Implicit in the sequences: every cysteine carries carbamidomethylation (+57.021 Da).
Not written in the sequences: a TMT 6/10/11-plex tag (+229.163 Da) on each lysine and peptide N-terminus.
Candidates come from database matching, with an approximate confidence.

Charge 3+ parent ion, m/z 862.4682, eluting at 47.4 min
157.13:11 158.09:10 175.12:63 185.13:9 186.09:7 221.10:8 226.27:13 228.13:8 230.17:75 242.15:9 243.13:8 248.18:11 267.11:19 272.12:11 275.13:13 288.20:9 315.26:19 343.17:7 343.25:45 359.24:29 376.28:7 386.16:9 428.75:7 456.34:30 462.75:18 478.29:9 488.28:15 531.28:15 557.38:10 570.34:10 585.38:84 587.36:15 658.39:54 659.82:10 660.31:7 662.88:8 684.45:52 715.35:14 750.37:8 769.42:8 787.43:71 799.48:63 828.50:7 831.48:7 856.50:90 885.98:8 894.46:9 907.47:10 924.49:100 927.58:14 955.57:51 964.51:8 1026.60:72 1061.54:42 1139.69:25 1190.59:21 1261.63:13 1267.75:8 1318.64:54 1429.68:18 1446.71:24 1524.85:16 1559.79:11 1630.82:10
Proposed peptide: LLEVN(deam)GVALQGAEHHEAVEALR
Match probability: 99%
Elemental formula: C110[13C]4H186N31[15N]O36
Theoretical neutral mass: 2584.3812 Da
Intensity explained: 91%
Cleavages seen: 20 of 21
Species: Homo sapiens
Observed mass: 2584.383 Da
Matched peaks: int AL-CO = 157.13, y1-NH3 = 158.09, y1 = 175.12, int AL = 185.13, int QG = 186.09, int GVA = 228.13, intact tag = 230.17, int LQ = 242.15, int LE = 243.13, int EH = 267.11, int VN(deam)G = 272.12, int HH = 275.13, y2 = 288.20, a1 = 315.26, b1 = 343.25, y3 = 359.24, b2 = 456.34, y8++ = 462.75, y4 = 488.28, y9++ = 531.28, a3 = 557.38, b3 = 585.38, y6 = 658.39, y12++ = 659.82, b4 = 684.45, y13-NH3++ = 715.35, y7-H2O = 769.42, y7 = 787.43, b5 = 799.48, a6 = 828.50, b6 = 856.50, y8-NH3 = 907.47, y8 = 924.49, a7 = 927.58, b7 = 955.57, b16++ = 964.51, b8 = 1026.60, y9 = 1061.54, b9 = 1139.69, y10 = 1190.59, y11 = 1261.63, b10 = 1267.75, y12 = 1318.64, y13-NH3 = 1429.68, y13 = 1446.71, b13 = 1524.85, y14 = 1559.79, y15 = 1630.82

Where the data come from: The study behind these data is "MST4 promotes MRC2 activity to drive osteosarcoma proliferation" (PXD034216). Species sampled: Homo sapiens. The protease here was trypsin. Acquisition details: instrument Orbitrap Fusion, fragmentation HCD.